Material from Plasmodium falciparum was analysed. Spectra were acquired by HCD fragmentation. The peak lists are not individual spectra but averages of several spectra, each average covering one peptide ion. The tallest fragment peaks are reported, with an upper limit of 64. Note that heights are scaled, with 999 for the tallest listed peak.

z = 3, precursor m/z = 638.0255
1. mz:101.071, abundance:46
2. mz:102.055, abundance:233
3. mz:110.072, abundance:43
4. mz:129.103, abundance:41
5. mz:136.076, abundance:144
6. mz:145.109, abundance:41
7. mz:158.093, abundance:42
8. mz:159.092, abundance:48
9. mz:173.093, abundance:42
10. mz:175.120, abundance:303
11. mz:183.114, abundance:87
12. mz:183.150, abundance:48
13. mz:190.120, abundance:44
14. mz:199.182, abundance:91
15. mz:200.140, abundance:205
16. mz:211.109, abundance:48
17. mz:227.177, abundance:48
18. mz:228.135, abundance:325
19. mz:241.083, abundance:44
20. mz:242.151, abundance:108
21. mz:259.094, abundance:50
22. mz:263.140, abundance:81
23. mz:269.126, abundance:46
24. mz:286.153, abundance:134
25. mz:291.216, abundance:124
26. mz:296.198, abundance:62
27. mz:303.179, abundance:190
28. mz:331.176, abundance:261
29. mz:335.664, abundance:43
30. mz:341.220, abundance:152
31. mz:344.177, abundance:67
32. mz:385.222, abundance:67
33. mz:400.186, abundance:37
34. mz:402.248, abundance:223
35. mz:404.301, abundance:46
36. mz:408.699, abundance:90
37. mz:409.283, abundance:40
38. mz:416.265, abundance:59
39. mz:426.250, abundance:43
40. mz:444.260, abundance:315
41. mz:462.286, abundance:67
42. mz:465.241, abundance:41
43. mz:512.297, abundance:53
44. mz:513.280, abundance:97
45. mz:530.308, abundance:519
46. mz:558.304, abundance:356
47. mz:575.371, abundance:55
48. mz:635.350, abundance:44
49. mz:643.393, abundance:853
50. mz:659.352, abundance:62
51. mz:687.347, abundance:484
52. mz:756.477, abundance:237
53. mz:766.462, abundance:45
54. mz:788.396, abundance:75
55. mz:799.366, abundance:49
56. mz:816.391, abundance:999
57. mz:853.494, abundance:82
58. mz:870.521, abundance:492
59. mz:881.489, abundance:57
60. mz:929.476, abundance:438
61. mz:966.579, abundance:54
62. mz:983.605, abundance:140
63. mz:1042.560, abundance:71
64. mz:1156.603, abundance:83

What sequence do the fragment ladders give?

The precursor is at m/z 638.0255, its charge is 3+, and its neutral mass is 1911.055 Da.

We read the y series from the C-terminus, starting from water plus a proton (19.018):
y1 175.120: +156.102 = R
y2 303.179: +128.059 = Q
y3 402.248: +99.069 = V
y4 530.308: +128.060 = Q
y5 643.393: +113.085 = L/I
y6 756.477: +113.084 = L/I
y7 870.521: +114.044 = N
y8 983.605: +113.084 = L/I
Remaining mass between the last y ion and MH+: 928.46 = unidentified residues

b-ion ladder, read starting at the N-terminus, from a single proton (1.007):
b? 331.176: +330.169 = maybe W, or A + D, or E + G, after taking off the terminal +144.10; order not shown
b? 444.260: +113.084 = L/I
b? 558.304: +114.044 = N
b? 687.347: +129.043 = E
b? 816.391: +129.044 = E
b? 929.476: +113.085 = L/I
b? 1042.560: +113.084 = L/I
b? 1156.603: +114.043 = N

The steps fix {330.169}LNEELLNLLQVQR, where a mass stands for residues that they leave open. Each L may be isoleucine.

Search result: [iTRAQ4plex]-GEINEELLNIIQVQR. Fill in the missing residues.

[iTRAQ4plex]-GE accounts for the 330.169 gap (calc. 330.166).
Peptide mass: 1911.055 Da (calculated).

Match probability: 0.99
Annotation:
imm. Q: 101.07
imm. E: 102.06
intact tag: 145.11
y1-NH3: 158.09
y1: 175.12
LL-CO internal: 199.18
IN-CO internal: 200.14
LL internal: 227.18
IN internal: 228.14
EE-H2O internal: 241.08
IQ internal: 242.15
EE internal: 259.09
y2-NH3: 286.15
y2: 303.18
b2: 331.18
LLN internal: 341.22
y3-NH3: 385.22
y3: 402.25
a3: 416.27
b3-H2O: 426.25
b3: 444.26
y4-H2O: 512.30
y4-NH3: 513.28
y4: 530.31
b4: 558.30
y5: 643.39
a5: 659.35
b5: 687.35
y6: 756.48
a6: 788.40
b6-NH3: 799.37
b6: 816.39
y7-NH3: 853.49
y7: 870.52
b7: 929.48
y8-NH3: 966.58
y8: 983.61
b8: 1042.56
b9: 1156.60